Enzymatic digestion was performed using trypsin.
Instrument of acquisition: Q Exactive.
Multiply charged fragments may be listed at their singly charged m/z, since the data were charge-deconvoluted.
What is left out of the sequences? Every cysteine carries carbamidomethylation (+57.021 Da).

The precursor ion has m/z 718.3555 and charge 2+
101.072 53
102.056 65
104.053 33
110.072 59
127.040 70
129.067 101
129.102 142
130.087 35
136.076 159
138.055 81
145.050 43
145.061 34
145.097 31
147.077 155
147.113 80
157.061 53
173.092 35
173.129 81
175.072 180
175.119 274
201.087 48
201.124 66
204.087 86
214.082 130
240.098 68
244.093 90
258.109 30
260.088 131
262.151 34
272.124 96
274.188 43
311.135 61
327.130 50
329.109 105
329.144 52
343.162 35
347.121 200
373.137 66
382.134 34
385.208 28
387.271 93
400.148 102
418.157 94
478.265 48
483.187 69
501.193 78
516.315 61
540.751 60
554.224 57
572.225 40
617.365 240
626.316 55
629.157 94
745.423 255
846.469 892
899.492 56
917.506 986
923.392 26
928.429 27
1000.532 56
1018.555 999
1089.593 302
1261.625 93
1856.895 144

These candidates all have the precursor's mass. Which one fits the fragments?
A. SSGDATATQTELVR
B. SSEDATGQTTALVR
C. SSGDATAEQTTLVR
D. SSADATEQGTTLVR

(A)
Matches (b and y ions) = 13 for A, 5 for B, 11 for C and 5 for D.

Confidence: 0.99
Annotated peaks: 101.07 -> immonium Q, 102.06 -> immonium E, 145.06 -> int. SG, 145.10 -> int. AT-CO, 147.08 -> a2, 157.06 -> b2-H2O, 173.09 -> int. AT, 175.07 -> b2, 175.12 -> y1, 214.08 -> b3-H2O, 244.09 -> int. GDA, 260.09 -> int. SGD, 274.19 -> y2, 329.11 -> b4-H2O, 347.12 -> b4, 387.27 -> y3, 400.15 -> b5-H2O, 418.16 -> b5, 501.19 -> b6-H2O, 516.32 -> y4, 617.37 -> y5, 745.42 -> y6, 846.47 -> y7, 899.49 -> y8-H2O, 917.51 -> y8, 1018.56 -> y9, 1089.59 -> y10